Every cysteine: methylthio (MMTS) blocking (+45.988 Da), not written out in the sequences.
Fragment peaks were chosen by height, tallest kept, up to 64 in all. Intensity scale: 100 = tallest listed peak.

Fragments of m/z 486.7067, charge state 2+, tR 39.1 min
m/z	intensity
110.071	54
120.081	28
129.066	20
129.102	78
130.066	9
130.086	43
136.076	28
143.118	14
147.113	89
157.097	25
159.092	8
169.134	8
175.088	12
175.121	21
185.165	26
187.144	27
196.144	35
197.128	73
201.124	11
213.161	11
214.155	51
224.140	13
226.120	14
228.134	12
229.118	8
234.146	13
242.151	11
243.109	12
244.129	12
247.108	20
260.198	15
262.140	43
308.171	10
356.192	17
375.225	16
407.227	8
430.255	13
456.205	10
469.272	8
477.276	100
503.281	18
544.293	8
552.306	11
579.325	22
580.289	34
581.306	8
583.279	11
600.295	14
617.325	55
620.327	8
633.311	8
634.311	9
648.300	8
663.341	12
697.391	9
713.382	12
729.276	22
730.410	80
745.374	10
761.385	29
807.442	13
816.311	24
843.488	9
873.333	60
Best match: VGSCGFNSR [high, 99%]
Modified residues: only the fixed ones; Calculated mass: 971.3953 Da; Mass error: +3.6 ppm; Bonds covered: 5 of 8; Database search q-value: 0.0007; Observed mass: 971.399 Da; Residues whose order the peaks leave open: G5-S8
Annotated peaks: y1 +R = 175.12; y5 = 580.29; y6 +C = 729.28; y7 +S = 816.31; y8 +G = 873.33; b2 +VG = 157.10; b3 +S = 244.13; b3-H2O = 226.12; a2 = 129.10; imm(F) = 120.08

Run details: Material from Rattus norvegicus was analysed. Sample details: strain: BXH6 recombinant inbred; material: liver; genotype: Tuft1 nonsense mutant. Digestion of the proteins employed trypsin. Fragment spectra were generated by HCD and measured on Orbitrap Exploris 480.